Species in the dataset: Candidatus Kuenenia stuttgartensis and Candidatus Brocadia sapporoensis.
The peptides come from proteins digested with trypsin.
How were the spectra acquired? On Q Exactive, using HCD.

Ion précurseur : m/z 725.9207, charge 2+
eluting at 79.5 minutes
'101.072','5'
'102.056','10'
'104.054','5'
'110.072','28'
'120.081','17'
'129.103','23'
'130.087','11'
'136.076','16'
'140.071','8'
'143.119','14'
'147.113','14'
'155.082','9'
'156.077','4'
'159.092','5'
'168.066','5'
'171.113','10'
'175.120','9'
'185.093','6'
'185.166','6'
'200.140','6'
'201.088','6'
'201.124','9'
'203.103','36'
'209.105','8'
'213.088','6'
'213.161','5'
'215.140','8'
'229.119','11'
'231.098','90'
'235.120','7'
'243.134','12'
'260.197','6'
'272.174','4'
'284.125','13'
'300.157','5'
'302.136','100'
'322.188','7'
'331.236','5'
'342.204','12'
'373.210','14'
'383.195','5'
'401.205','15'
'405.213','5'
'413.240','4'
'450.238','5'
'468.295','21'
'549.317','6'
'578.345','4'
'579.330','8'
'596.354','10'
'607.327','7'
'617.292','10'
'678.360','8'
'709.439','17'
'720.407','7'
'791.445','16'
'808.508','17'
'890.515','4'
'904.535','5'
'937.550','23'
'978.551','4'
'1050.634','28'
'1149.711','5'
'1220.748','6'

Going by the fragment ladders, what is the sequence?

Converting the precursor at m/z 725.9207 (2+) to neutral mass gives 1449.827 Da.

y ladder as read from the C-terminus, with water plus a proton (19.018) as the base:
y1 147.113: +128.095 = K
y2 260.197: +113.084 = L/I
y3 331.236: +71.039 = A
y4 468.295: +137.059 = H
y5 596.354: +128.059 = Q
y6 709.439: +113.085 = L/I
y7 808.508: +99.069 = V
y8 937.550: +129.042 = E
y9 1050.634: +113.084 = L/I
y10 1149.711: +99.077 = V
y11 1220.748: +71.037 = A
Subtract the last y ion from the whole peptide (MH+): 230.09 = a gap that may be E + T (this step gives no order)

We read the b series from the N-terminus, starting from a proton (1.007):
b2 231.098: +230.091 = a gap that may be E + T, or M + V (this step gives no order)
b3 302.136: +71.038 = A
b4 401.205: +99.069 = V

Sequence with mass gaps: {230.091}AVLEVLQHALK. Any L could be I.

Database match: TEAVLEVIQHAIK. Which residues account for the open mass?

The gap of 230.091 is TE, calculated 230.090.
The whole peptide comes to 1449.819 Da, against 1449.827 measured.

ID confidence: 0.99
Peak assignments:
101.07 immonium Q
102.06 immonium E
110.07 immonium H
129.10 y1-H2O
130.09 y1-NH3
143.12 int. AV-CO
147.11 y1
171.11 int. AV
185.17 int. VL-CO
201.09 int. EA
201.12 int. EV-CO
203.10 a2
209.11 int. HA
213.09 b2-H2O
213.16 int. VL
215.14 int. LE-CO
229.12 int. EV
231.10 b2
243.13 int. LE
260.20 y2
284.13 b3-H2O
300.16 int. EAV
302.14 b3
322.19 int. HAI
331.24 y3
342.20 int. VLE
373.21 a4
383.20 b4-H2O
401.21 b4
413.24 int. EAVL
468.30 y4
579.33 y5-NH3
596.35 y5
709.44 y6
808.51 y7
937.55 y8
1050.63 y9
1149.71 y10
1220.75 y11